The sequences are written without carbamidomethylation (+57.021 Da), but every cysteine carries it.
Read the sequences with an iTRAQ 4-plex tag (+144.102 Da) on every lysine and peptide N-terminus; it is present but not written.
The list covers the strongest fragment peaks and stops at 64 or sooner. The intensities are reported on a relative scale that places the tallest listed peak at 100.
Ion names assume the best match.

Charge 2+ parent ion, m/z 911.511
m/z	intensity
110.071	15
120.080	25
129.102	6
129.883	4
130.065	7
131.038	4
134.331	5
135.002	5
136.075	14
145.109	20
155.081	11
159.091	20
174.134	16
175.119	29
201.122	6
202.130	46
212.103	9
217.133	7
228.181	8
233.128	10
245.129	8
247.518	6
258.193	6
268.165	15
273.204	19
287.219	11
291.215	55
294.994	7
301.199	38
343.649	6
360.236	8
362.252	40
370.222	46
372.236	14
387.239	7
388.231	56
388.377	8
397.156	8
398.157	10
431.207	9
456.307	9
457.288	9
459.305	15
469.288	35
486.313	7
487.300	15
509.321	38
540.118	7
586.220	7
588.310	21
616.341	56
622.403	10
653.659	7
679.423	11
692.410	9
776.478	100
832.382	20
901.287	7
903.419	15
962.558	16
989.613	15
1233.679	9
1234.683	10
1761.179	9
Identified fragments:
120.080 → imm F
145.109 → cleaved tag
155.081 → int(PG)
159.091 → imm W
174.134 → a1
202.130 → b1
217.133 → int(PF-CO)
245.129 → int(PF)
268.165 → int(PGL)
273.204 → a2
291.215 → y1
301.199 → b2
360.236 → a3
362.252 → y2
370.222 → b3-H2O
388.231 → b3
431.207 → int(PFW)
459.305 → a4
469.288 → b4-H2O
487.300 → b4
509.321 → y3
616.341 → b5
622.403 → y4
679.423 → y5
776.478 → y6
962.558 → y7
Candidate: GVSVEPFWPGLFAK
Conf.: high
Calculated mass: 1821.0069 Da | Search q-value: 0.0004 | From protein: Large ribosomal subunit protein P1 (Rplp1, P47955) | Residues: 36-49 | Specificity: one end was not made by the enzyme

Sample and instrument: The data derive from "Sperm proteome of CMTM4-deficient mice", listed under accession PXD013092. In terms of species, the sample is from Mus musculus. Experimental condition: material: sperm; itraq mix: Cmtm4 knockout and wild type. The protease here was trypsin. Acquisition instrument: Q Exactive.